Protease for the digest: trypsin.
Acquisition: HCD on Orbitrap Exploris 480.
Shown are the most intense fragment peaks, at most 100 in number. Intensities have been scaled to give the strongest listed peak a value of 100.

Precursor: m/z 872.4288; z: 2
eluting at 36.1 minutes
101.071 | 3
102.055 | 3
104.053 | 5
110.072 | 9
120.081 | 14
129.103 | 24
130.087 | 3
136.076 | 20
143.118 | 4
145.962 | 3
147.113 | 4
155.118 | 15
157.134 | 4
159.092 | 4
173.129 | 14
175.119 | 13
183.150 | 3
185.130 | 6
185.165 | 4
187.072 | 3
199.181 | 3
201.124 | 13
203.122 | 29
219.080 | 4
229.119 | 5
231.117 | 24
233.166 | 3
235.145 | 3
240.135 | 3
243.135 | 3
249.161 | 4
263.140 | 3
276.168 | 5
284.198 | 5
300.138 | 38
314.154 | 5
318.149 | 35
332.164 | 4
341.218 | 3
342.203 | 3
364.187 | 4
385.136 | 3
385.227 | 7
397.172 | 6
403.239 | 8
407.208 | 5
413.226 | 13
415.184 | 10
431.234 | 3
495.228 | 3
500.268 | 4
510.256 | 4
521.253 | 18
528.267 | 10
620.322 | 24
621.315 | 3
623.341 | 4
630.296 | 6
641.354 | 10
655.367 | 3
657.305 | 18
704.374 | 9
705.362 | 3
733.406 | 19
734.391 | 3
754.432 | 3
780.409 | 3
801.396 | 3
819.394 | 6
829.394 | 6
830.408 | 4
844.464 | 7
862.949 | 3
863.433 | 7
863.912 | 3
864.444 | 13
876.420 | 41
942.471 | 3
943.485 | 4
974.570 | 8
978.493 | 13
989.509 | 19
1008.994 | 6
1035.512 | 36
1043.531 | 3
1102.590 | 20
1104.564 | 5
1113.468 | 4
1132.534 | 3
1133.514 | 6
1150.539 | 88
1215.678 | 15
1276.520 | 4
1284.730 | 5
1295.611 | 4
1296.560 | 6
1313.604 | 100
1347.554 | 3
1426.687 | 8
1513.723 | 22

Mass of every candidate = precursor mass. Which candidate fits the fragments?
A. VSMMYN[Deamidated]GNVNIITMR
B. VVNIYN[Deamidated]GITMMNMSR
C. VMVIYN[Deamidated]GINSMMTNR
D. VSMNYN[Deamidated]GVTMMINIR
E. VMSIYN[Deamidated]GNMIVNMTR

E. Looking at matched b and y ions, we get 4 for A, 2 for B, 4 for C, 3 for D and 17 for E.

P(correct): 90%
Assigned peaks:
104.053,immonium M
136.076,immonium Y
173.129,internal SI-CO
175.119,y1+
201.124,internal SI
203.122,a2+
219.080,internal MS
231.117,b2+
276.168,y2+
300.138,b3-H2O+
314.154,internal MSI-H2O
318.149,b3+
332.164,internal MSI
364.187,internal SIY
403.239,a4+
407.208,y3+
413.226,b4-H2O+
431.234,b4+
495.228,internal MSIY
521.253,y4+
620.322,y5+
657.305,y11++
733.406,y6+
863.912,parent-NH3++
864.444,y7+
978.493,y8+
1035.512,y9+
1132.534,y10-H2O+
1133.514,y10-NH3+
1150.539,y10+
1313.604,y11+
1426.687,y12+
1513.723,y13+